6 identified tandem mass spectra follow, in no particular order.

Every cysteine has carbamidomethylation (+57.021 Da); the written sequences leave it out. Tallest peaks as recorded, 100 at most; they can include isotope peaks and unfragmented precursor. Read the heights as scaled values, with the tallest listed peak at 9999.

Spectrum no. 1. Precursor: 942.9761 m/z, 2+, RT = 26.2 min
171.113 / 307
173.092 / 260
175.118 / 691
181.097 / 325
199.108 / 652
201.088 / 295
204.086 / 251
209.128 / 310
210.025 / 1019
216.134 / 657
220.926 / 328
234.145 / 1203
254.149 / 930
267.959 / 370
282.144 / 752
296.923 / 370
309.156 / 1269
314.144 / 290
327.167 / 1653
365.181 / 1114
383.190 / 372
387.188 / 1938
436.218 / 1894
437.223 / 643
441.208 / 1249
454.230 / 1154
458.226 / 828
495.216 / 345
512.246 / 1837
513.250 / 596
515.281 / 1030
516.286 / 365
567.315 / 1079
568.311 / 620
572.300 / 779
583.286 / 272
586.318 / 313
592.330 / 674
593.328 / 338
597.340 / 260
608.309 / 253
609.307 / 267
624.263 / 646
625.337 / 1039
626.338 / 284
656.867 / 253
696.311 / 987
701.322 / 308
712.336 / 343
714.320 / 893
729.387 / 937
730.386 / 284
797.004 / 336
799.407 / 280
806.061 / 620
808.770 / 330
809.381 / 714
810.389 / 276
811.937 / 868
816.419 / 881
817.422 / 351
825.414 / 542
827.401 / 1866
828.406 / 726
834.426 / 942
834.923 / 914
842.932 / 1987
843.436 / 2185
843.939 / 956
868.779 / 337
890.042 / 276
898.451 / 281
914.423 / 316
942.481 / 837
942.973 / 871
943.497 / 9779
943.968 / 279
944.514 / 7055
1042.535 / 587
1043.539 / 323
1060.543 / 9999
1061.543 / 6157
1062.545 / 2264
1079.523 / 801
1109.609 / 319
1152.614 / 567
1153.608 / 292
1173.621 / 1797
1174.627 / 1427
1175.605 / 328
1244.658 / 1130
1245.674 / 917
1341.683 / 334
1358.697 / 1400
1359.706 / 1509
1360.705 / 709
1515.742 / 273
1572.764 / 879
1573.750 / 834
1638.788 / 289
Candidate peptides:
* AEPTQNALPFSHSSAISK, probability 99%
Calculated mass: 1883.9377 Da; Cleavages seen: 9 of 17; Protein's organism: Homo sapiens
Matched peaks: {"173.09": "a2", "201.09": "b2", "216.13": "y2-H2O", "234.15": "y2", "309.16": "internal PTQ-H2O", "314.14": "internal QNA", "327.17": "internal PTQ", "441.21": "internal PTQN", "512.25": "internal PTQNA", "513.25": "internal PTQNA isotope", "592.33": "y6", "593.33": "y6 isotope", "624.26": "b6-NH3", "712.34": "b7", "729.39": "y7", "730.39": "y7 isotope", "799.41": "y8-NH3", "816.42": "y8", "817.42": "y8 isotope", "825.41": "b8", "834.43": "y16-NH3++", "834.92": "y16-NH3++ isotope", "842.93": "y16++", "843.44": "y16++ isotope", "843.94": "y16++ 2nd isotope", "898.45": "y17-H2O++", "942.97": "p++", "1042.54": "y10-H2O", "1043.54": "y10-H2O isotope", "1060.54": "y10", "1061.54": "y10 isotope", "1062.55": "y10 2nd isotope", "1173.62": "y11", "1174.63": "y11 isotope", "1244.66": "y12", "1341.68": "y13-NH3", "1358.70": "y13", "1359.71": "y13 isotope", "1360.71": "y13 2nd isotope"}

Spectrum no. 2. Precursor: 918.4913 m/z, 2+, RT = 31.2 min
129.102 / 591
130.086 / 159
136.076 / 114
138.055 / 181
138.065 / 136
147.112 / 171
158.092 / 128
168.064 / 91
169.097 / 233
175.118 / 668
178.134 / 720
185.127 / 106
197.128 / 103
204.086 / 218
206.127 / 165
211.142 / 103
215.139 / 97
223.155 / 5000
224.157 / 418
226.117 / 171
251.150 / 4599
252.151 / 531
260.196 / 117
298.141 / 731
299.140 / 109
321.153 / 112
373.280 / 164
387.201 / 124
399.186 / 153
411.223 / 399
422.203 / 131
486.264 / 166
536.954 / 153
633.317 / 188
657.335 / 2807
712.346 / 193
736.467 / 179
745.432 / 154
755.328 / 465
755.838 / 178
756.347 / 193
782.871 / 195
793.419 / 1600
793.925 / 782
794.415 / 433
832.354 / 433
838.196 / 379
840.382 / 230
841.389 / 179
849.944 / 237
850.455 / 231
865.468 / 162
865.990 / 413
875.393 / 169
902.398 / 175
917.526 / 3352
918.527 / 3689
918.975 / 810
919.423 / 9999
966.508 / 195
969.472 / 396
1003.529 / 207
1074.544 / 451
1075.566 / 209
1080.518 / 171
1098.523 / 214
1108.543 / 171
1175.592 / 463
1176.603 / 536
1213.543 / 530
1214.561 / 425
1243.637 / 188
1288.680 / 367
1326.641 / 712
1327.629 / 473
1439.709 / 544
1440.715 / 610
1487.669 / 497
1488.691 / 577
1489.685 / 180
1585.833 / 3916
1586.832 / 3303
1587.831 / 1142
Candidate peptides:
* HLPAELTAEEKEDLLK, probability 99%
Calculated mass: 1834.9676 Da; Cleavages seen: 6 of 15; Protein's organism: Homo sapiens
Matched peaks: {"129.10": "y1-H2O", "130.09": "y1-NH3", "147.11": "y1", "169.10": "internal PA", "197.13": "internal LT-H2O", "211.14": "internal LP", "215.14": "internal LT", "223.16": "a2", "224.16": "a2 isotope", "251.15": "b2", "252.15": "b2 isotope", "260.20": "y2", "298.14": "internal PAE", "373.28": "y3", "411.22": "internal LPAE", "793.42": "y14++", "793.93": "y14++ isotope", "1003.53": "y8", "1288.68": "y11", "1585.83": "y14", "1586.83": "y14 isotope", "1587.83": "y14 2nd isotope"}

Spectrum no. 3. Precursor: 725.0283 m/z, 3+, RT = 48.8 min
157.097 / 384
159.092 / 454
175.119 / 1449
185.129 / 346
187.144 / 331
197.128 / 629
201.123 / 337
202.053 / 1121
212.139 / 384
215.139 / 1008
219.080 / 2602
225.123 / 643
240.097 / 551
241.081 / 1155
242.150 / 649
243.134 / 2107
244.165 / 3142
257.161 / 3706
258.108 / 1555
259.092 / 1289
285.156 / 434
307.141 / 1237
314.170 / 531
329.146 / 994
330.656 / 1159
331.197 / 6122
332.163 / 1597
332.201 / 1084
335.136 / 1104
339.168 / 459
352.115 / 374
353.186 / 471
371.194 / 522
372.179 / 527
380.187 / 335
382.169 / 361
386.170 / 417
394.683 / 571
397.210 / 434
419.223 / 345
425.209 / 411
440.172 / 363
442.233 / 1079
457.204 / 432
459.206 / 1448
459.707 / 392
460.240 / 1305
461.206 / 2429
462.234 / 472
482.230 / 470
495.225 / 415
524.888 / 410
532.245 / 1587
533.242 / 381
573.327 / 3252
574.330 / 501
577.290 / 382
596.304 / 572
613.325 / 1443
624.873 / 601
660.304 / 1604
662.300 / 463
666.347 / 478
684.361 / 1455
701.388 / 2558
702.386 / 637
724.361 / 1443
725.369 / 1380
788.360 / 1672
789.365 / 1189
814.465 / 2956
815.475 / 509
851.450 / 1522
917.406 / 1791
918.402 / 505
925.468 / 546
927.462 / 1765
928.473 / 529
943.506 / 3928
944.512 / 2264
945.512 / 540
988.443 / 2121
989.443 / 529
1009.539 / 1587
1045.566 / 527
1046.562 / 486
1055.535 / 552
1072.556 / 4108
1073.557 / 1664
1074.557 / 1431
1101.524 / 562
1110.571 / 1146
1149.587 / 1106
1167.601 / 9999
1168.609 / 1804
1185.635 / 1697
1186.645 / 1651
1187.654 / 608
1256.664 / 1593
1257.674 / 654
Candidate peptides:
* AM[Oxidation]LEAQQEALEELQLESPK, probability 99%
Calculated mass: 2172.0620 Da; Cleavages seen: 16 of 18; Protein's organism: Homo sapiens
Matched peaks: {"157.10": "y3-H2O++", "185.13": "internal AL", "215.14": "internal LE-CO", "219.08": "b2", "225.12": "internal LE-H2O", "240.10": "internal QE-H2O", "241.08": "internal EE-H2O", "242.15": "internal LQ", "243.13": "internal LE", "244.17": "y2", "258.11": "internal QE", "259.09": "internal EE", "314.17": "y3-NH3", "329.15": "internal EAQ", "331.20": "y3", "332.16": "b3", "332.20": "y3 isotope", "371.19": "internal ELQ", "372.18": "internal LEE", "386.17": "internal QQE", "397.21": "b4-CH4SO", "442.23": "y4-H2O", "457.20": "internal EAQQ", "460.24": "y4", "461.21": "b4", "532.25": "b5", "573.33": "y5", "574.33": "y5 isotope", "596.30": "b6-CH4SO", "660.30": "b6", "684.36": "y6-NH3", "701.39": "y6", "702.39": "y6 isotope", "724.36": "b7-CH4SO", "788.36": "b7", "789.37": "b7 isotope", "814.47": "y7", "815.48": "y7 isotope", "917.41": "b8", "918.40": "b8 isotope", "943.51": "y8", "944.51": "y8 isotope", "945.51": "y8 2nd isotope", "988.44": "b9", "989.44": "b9 isotope", "1055.54": "y9-NH3", "1072.56": "y9", "1073.56": "y9 isotope", "1074.56": "y9 2nd isotope", "1101.52": "b10", "1185.64": "y10", "1186.65": "y10 isotope", "1187.65": "y10 2nd isotope", "1256.66": "y11", "1257.67": "y11 isotope"}

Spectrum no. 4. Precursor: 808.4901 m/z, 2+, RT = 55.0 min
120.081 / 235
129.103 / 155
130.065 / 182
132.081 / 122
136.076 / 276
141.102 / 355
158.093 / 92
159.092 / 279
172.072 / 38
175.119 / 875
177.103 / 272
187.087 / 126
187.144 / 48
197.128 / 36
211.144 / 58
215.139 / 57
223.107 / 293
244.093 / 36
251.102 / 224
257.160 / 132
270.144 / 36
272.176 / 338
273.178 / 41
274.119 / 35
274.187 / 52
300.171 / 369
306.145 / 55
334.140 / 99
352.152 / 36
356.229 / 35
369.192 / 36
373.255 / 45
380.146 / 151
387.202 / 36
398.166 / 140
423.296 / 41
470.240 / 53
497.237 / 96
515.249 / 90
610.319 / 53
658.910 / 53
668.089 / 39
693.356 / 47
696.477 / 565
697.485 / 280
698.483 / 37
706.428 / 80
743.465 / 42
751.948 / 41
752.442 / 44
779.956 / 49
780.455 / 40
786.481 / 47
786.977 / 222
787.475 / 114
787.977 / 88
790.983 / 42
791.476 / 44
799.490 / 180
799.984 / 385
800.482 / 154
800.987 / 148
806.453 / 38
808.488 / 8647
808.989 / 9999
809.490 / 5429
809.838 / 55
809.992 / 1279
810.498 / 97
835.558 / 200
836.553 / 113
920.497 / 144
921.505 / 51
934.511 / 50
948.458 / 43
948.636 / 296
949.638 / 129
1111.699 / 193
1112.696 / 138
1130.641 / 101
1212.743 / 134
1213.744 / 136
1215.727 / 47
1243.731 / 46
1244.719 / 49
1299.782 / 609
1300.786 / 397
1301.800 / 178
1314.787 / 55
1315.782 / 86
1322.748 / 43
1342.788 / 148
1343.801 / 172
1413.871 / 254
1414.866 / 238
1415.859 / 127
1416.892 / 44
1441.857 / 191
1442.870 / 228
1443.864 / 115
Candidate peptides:
* LWSTYLRPLLVVR, probability 99%
Calculated mass: 1614.9610 Da; Cleavages seen: 8 of 12; Protein's organism: Homo sapiens
Matched peaks: {"136.08": "Imm-Y", "158.09": "y1-NH3", "159.09": "Imm-W", "175.12": "y1", "211.14": "internal PL", "257.16": "y2-NH3", "272.18": "a2", "273.18": "a2 isotope", "274.12": "internal WS", "274.19": "y2", "300.17": "b2", "334.14": "internal STY-H2O", "352.15": "internal STY", "356.23": "y3-NH3", "369.19": "b3-H2O", "373.26": "y3", "387.20": "b3", "423.30": "internal PLLV", "470.24": "b4-H2O", "658.91": "y11++", "696.48": "y6", "697.49": "y6 isotope", "698.48": "y6 2nd isotope", "751.95": "y12++", "799.49": "p-H2O++", "799.98": "p-NH3++", "800.48": "p-NH3++ isotope", "800.99": "p-NH3++ 2nd isotope", "808.49": "p++", "808.99": "p++ isotope", "809.49": "p++ 2nd isotope", "809.99": "p++ 3rd isotope", "835.56": "y7-NH3", "920.50": "b7", "921.51": "b7 isotope", "948.64": "y8-NH3", "949.64": "y8-NH3 isotope", "1111.70": "y9-NH3", "1112.70": "y9-NH3 isotope", "1130.64": "b9", "1212.74": "y10-NH3", "1213.74": "y10-NH3 isotope", "1215.73": "a10", "1243.73": "b10", "1299.78": "y11-NH3", "1300.79": "y11-NH3 isotope", "1301.80": "y11-NH3 2nd isotope", "1314.79": "a11", "1315.78": "a11 isotope", "1342.79": "b11", "1343.80": "b11 isotope", "1413.87": "a12", "1414.87": "a12 isotope", "1415.86": "a12 2nd isotope", "1441.86": "b12", "1442.87": "b12 isotope", "1443.86": "b12 2nd isotope"}

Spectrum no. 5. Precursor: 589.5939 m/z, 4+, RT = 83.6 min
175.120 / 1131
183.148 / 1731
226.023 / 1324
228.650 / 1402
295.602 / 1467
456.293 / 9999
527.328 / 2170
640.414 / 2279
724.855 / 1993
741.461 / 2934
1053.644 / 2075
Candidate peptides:
* ALSFLGFSAPTPIQALTLAPAIR, probability 90%
Calculated mass: 2354.3362 Da; Cleavages seen: 6 of 22; Protein's organism: Homo sapiens
Matched peaks: {"175.12": "y1", "228.65": "y4++", "456.29": "y4", "527.33": "y5", "640.41": "y6", "741.46": "y7", "1053.64": "y10"}

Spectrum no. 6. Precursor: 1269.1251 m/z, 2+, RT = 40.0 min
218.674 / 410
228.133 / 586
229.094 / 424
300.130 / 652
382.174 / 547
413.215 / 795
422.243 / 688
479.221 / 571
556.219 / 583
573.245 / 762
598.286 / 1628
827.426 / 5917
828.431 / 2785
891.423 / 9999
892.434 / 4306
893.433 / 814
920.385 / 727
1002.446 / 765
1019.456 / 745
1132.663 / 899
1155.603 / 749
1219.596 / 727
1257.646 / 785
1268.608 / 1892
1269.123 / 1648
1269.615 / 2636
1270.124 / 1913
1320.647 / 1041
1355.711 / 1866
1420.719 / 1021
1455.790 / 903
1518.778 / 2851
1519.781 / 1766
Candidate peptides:
* INNACFEAVVVTNTIPQEDKM[Oxidation]K, probability 90%
Calculated mass: 2536.2302 Da; Cleavages seen: 9 of 21; Protein's organism: Homo sapiens
Matched peaks: {"228.13": "b2", "229.09": "internal NN", "300.13": "internal NNA", "413.22": "b4", "422.24": "y3", "556.22": "b5-NH3", "573.25": "b5", "598.29": "internal PQEDK", "827.43": "y7-CH4SO", "828.43": "y7-CH4SO isotope", "891.42": "y7", "892.43": "y7 isotope", "893.43": "y7 2nd isotope", "920.39": "b8", "1019.46": "b9", "1155.60": "y10-CH4SO", "1219.60": "y10", "1269.12": "p++", "1269.62": "p++ isotope", "1270.12": "p++ 2nd isotope", "1320.65": "y11", "1355.71": "y12-CH4SO", "1518.78": "y13", "1519.78": "y13 isotope"}

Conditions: Species: Homo sapiens. The study asks how SIRT6 and the anaphase-promoting complex (APC/C) regulate each other during mitosis. HEK293T cells stably expressing FLAG-tagged SIRT6 or an empty vector were arrested in mitosis with paclitaxel, and anti-FLAG immunoprecipitates were analysed by affinity purification mass spectrometry to find SIRT6 interaction partners. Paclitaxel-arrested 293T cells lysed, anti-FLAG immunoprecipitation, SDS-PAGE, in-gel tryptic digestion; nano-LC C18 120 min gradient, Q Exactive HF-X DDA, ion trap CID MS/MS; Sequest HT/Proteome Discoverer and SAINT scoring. Recorded for this sample: strain: HEK293T; material: cells; treatment: paclitaxel (mitotic arrest); time: mitosis; medium: DMEM with 10% fetal bovine serum; extract: anti-FLAG immunoprecipitation, in-gel digest. Enzyme: trypsin. Fragmentation mode: HCD.